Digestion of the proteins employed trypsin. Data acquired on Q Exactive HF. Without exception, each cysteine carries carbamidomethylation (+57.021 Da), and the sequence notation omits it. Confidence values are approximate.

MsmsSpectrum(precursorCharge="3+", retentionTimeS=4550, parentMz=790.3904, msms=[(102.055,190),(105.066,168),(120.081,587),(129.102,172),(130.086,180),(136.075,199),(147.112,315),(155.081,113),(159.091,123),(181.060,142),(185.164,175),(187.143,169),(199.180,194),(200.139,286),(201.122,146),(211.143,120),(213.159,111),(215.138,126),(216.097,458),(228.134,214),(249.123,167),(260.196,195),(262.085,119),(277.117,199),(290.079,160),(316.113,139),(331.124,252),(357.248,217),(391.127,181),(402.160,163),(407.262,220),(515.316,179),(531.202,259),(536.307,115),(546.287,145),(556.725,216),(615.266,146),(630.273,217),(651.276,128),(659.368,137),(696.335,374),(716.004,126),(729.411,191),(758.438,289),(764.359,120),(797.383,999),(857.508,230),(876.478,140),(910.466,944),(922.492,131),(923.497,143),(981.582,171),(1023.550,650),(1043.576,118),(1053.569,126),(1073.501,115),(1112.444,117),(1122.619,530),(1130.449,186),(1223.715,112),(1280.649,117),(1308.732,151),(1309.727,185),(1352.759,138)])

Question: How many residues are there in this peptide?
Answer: Peptide length = 22 residues.

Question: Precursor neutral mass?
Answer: 2368.149 Da, calculated as (m/z − 1.00728) × 3.

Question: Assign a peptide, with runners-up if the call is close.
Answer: SQDAEVGDGTTSVVLLTCEFLK
Match probability: 99%

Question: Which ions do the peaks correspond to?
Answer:
- 102.06: imm E
- 120.08: imm F
- 129.10: y1-H2O
- 130.09: y1-NH3
- 147.11: y1
- 185.16: int. VL-CO
- 187.14: int. LT-CO
- 213.16: int. VL
- 215.14: int. LT
- 216.10: b2
- 249.12: int. EF-CO
- 260.20: y2
- 262.09: int. TC
- 277.12: int. EF
- 290.08: int. CE
- 316.11: int. DAE
- 331.12: b3
- 391.13: int. TCE
- 402.16: b4
- 407.26: y3
- 531.20: b5
- 536.31: y4
- 630.27: b6
- 696.34: y5
- 797.38: y6
- 910.47: y7
- 1023.55: y8
- 1122.62: y9
- 1130.45: b12-H2O